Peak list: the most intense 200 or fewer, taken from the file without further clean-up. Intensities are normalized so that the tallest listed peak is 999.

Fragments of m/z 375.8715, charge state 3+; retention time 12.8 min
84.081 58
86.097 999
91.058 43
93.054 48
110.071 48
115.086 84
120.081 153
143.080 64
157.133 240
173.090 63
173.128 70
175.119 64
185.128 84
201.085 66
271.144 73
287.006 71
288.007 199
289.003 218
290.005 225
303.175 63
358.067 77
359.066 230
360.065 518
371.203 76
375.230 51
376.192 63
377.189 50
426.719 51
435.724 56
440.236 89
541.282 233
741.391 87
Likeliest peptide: LAAESITHGAR (99%)
Modifications: none
Elemental formula: C47H80N16O16
Monoisotopic mass: 1124.5938 Da
Mass error: -1.0 ppm
Explained intensity: 54%
Backbone bonds with an ion: 7 of 10
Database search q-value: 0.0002
Protein: MGC132396 protein (tbcb.S, Q3KPK1)
Precursor neutral mass: 1124.593 Da
Order taken from the database: L1-A2, S5-I6, G9-A10
Annotated peaks: 86.10: imm. L/I; 157.13: a2; 541.28: y5; 440.24: y4; 741.39: y7; 115.09: AA-CO internal; 185.13: b2; 371.20: y7^2+; 271.14: y5^2+; 201.09: AE internal; 175.12: y1; 143.08: AA internal; 173.09: AE-CO internal; 303.18: y3; 435.72: y8^2+; 426.72: y8-H2O^2+; 110.07: imm. H

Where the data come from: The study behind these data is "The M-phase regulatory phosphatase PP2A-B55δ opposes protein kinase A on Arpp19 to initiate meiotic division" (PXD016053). Sample from Xenopus laevis. Digestion of the proteins employed trypsin. The peptides were measured on Q Exactive Plus.